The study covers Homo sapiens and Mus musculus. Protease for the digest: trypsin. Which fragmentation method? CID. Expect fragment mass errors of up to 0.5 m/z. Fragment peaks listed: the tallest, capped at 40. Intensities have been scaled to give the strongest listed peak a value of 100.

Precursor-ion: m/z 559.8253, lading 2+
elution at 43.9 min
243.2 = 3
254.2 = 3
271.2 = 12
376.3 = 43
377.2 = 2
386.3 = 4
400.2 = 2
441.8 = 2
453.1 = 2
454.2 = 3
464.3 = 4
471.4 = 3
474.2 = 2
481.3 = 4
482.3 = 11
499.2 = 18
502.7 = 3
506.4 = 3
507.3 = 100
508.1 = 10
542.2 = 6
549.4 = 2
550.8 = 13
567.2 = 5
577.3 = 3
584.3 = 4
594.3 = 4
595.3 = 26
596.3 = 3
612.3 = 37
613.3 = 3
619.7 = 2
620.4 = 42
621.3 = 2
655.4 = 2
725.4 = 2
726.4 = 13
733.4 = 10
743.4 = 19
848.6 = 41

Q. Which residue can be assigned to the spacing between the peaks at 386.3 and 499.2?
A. The residue mass of leucine or isoleucine (L/I) is 113.1, which matches the gap of 112.9.

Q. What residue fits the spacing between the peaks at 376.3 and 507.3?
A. Taking the difference yields 131.0, in agreement with methionine (M), residue mass 131.0.

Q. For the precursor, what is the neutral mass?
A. 1117.636 Da, calculated as (m/z − 1.00728) × 2.

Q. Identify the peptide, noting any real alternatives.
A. NGVDLLMK(tmt)
Certainty: confident, 99%
Other possibilities: n/a

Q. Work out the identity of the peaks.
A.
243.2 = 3 a(3)
254.2 = 3 b(3)-NH3
271.2 = 12 b(3)
376.3 = 43 y(1)
377.2 = 2 y(1) 13C
386.3 = 4 b(4)
400.2 = 2 ?
441.8 = 2 ?
453.1 = 2 ?
454.2 = 3 ?
464.3 = 4 ?
471.4 = 3 a(5)
474.2 = 2 ?
481.3 = 4 b(5)-H2O
482.3 = 11 b(5)-NH3
499.2 = 18 b(5)
502.7 = 3 ?
506.4 = 3 ?
507.3 = 100 y(2)
508.1 = 10 ?
542.2 = 6 ?
549.4 = 2 ?
550.8 = 13 precursor-H2O²⁺
567.2 = 5 ?
577.3 = 3 ?
584.3 = 4 a(6)
594.3 = 4 b(6)-H2O
595.3 = 26 b(6)-NH3
596.3 = 3 b(6)-NH3 13C
612.3 = 37 b(6)
613.3 = 3 b(6) 13C
619.7 = 2 ?
620.4 = 42 y(3)
621.3 = 2 y(3) 13C
655.4 = 2 ?
725.4 = 2 b(7)-H2O
726.4 = 13 b(7)-NH3
733.4 = 10 y(4)
743.4 = 19 b(7)
848.6 = 41 y(5)